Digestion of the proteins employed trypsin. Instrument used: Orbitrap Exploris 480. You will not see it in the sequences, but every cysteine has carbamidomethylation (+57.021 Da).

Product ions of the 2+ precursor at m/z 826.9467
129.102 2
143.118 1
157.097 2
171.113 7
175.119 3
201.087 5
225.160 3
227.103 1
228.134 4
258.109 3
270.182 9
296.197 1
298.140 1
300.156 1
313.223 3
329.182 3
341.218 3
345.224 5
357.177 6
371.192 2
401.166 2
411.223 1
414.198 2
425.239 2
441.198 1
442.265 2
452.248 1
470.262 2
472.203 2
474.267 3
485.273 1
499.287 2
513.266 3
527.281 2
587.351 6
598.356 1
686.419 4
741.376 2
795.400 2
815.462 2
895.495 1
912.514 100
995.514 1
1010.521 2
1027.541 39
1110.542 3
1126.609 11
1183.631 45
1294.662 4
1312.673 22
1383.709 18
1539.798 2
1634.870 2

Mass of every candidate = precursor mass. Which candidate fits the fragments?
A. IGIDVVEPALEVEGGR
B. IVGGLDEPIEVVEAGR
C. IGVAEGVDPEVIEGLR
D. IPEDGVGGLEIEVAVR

Answer: C
The b and y ion matches total 3 for A, 5 for B, 19 for C and 5 for D.

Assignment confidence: 99%
Fragment ions: 129.102 (int. GV-CO) | 143.118 (a2) | 157.097 (int. GV) | 171.113 (b2) | 175.119 (y1) | 201.087 (int. AE) | 227.103 (int. PE) | 228.134 (int. GVA) | 258.109 (int. AEG) | 270.182 (b3) | 300.156 (int. VAE) | 313.223 (a4) | 341.218 (b4) | 345.224 (y3) | 357.177 (int. GVAE) | 401.166 (int. EGVD) | 441.198 (int. VDPE) | 442.265 (a5) | 452.248 (b5-H2O) | 470.262 (b5) | 474.267 (y4) | 499.287 (a6) | 527.281 (b6) | 587.351 (y5) | 686.419 (y6) | 741.376 (b8) | 815.462 (y7) | 895.495 (y8-NH3) | 912.514 (y8) | 1010.521 (y9-NH3) | 1027.541 (y9) | 1126.609 (y10) | 1183.631 (y11) | 1294.662 (y12-H2O) | 1312.673 (y12) | 1383.709 (y13) | 1539.798 (y15)